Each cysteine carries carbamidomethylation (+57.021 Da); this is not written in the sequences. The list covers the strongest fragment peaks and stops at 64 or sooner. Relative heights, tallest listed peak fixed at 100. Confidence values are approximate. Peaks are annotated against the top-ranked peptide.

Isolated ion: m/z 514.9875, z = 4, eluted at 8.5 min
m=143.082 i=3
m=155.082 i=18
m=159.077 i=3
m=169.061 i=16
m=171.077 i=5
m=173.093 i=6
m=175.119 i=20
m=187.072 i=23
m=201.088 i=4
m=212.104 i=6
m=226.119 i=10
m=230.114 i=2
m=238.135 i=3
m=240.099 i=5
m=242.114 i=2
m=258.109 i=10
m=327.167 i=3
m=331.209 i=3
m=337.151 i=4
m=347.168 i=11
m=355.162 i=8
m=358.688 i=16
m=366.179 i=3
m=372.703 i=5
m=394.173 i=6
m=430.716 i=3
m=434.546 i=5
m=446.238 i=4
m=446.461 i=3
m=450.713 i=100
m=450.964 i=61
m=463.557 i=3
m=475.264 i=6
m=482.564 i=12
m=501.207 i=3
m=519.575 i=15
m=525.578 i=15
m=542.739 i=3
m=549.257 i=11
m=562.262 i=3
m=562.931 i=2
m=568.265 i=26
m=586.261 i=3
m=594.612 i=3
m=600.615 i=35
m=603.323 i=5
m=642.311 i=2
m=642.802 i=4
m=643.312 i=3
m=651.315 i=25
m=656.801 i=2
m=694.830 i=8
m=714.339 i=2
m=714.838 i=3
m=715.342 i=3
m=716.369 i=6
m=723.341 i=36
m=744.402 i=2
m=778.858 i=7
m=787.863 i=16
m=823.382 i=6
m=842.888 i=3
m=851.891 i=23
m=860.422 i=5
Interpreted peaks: {"y1": 175.119, "y3": 347.168, "y4": 475.264, "y4²⁺": 238.135, "y6": 603.323, "y7": 716.369, "y7²⁺": 358.688, "y9": 860.422, "y9²⁺": 430.716, "y13²⁺": 651.315, "y13³⁺": 434.546, "y14²⁺": 694.830, "y14³⁺": 463.557, "y15²⁺": 723.341, "y15³⁺": 482.564, "y16²⁺": 787.863, "y16³⁺": 525.578, "y17²⁺": 823.382, "y17³⁺": 549.257, "y18²⁺": 851.891, "y18³⁺": 568.265, "y19³⁺": 600.615, "y19⁴⁺": 450.713, "b2": 187.072, "b3": 258.109, "b4": 355.162, "y13-H2O²⁺": 642.311, "y13-NH3²⁺": 642.802, "y15-H2O²⁺": 714.339, "y16-H2O²⁺": 778.858, "y18-H2O²⁺": 842.888, "b2-H2O": 169.061, "b3-H2O": 240.099, "b4-H2O": 337.151, "b5-H2O": 394.173, "a2": 159.077, "a3": 230.114, "a4": 327.167, "internal P[Oxidation]G-CO": 143.082, "internal PG": 155.082, "internal P[Oxidation]G": 171.077, "internal AE-CO": 173.093, "internal AE": 201.088, "internal GAP": 226.119, "internal P[Oxidation]GA": 242.114, "internal P[Oxidation]GRDGS": 586.261, "y19⁴⁺ 13C": 450.964, "y15-H2O²⁺ 13C": 714.838, "y15-H2O²⁺ 13C2": 715.342}
ID: EGAPGAEGSP[Oxidation]GRDGSP[Oxidation]GAKGDR
How sure: moderate, 70%
Also possible: anything else (very low, 30%)

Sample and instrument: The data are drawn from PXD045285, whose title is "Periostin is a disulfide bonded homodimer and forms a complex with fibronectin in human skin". Organism(s): Homo sapiens. The sample: material: skin; fraction: upper gel band. Proteins were subjected to digestion with trypsin. Fragmentation: HCD; instrument: Orbitrap Eclipse.